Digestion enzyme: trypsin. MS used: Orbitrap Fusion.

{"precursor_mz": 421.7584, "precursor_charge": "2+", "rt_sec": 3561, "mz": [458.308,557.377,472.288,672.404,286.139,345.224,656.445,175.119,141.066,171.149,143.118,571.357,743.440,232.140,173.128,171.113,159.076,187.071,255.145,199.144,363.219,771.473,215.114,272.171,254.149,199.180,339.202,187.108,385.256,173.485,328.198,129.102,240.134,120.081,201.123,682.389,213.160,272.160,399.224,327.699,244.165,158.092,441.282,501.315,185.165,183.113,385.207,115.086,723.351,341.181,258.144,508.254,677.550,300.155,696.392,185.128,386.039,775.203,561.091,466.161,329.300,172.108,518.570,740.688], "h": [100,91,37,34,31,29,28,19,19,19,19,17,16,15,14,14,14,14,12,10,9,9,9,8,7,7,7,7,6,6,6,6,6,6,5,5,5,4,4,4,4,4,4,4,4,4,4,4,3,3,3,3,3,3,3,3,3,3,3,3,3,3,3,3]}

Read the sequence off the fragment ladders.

The precursor at m/z 421.7584 with charge 2+ has a neutral mass of 841.502 Da.

y ions, from the C-terminus, starting at water plus a proton (19.018):
y1 175.119: +156.101 = R
y2 232.140: +57.021 = G
y3 345.224: +113.084 = L/I
y4 458.308: +113.084 = L/I
y5 557.377: +99.069 = V
y6 656.445: +99.068 = V
y7 771.473: +115.028 = D
Step from the last y ion to MH+: 71.04 = A

b-ion ladder, read starting at the N-terminus, from a single proton (1.007):
b? 187.071: +186.064 = a gap that may be W, or A + D, or E + G (this step gives no order)
b? 286.139: +99.068 = V
b? 385.207: +99.068 = V

Result: ADVVLIGR, 841.502 Da (calculated). The masses do not tell L from I, so that choice is not read from the ladders.

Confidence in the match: 99%
Identified fragments:
m/z 143.118: int IG-CO
m/z 158.092: y1-NH3
m/z 159.076: a2
m/z 171.113: int IG
m/z 171.149: int VV-CO
m/z 175.119: y1
m/z 185.165: int VL-CO
m/z 187.071: b2
m/z 199.144: int VV
m/z 213.160: int VL
m/z 215.114: y2-NH3
m/z 232.140: y2
m/z 258.144: a3
m/z 286.139: b3
m/z 328.198: y3-NH3
m/z 345.224: y3
m/z 385.207: b4
m/z 441.282: y4-NH3
m/z 458.308: y4
m/z 557.377: y5
m/z 656.445: y6
m/z 771.473: y7